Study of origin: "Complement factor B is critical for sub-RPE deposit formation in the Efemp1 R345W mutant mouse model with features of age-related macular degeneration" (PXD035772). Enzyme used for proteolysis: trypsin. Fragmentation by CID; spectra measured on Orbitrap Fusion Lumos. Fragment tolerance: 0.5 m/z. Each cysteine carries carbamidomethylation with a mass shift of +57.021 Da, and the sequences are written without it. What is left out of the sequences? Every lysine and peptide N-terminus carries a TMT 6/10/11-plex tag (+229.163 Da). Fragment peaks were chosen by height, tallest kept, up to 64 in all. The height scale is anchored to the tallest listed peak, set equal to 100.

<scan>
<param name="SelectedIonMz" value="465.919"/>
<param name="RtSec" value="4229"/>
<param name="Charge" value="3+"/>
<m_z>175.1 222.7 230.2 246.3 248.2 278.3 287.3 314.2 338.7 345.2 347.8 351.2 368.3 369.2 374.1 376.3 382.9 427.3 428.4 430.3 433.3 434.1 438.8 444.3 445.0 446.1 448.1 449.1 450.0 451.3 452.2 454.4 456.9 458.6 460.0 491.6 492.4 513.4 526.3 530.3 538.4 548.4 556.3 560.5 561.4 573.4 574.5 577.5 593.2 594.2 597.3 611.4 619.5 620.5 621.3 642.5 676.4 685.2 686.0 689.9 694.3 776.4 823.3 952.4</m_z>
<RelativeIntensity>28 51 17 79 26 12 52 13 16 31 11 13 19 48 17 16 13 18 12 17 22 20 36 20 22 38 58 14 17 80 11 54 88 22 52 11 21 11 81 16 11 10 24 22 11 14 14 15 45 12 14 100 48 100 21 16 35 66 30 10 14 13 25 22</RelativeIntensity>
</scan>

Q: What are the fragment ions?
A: {"y1 +R": 175.1, "y3 +LR": 444.3, "y3²⁺": 222.7, "y4 +E": 573.4, "y4²⁺": 287.3, "y8²⁺": 526.3, "b1 +D": 345.2, "b2 +T": 446.1, "b3 +F": 593.2, "b4 +T": 694.3, "b4²⁺": 347.8, "b5 +E": 823.3, "b6 +E": 952.4, "b8²⁺ +LR": 611.4, "y2-NH3": 314.2, "y3-NH3": 427.3, "y4-NH3": 556.3, "b4-H2O²⁺": 338.7, "prec-H2O³⁺": 460.0, "b3 M+1": 594.2}

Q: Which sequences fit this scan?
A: DTFTEELRR - 0.99

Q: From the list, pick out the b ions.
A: b1, b2, b3, b4, b5, b6 and b8.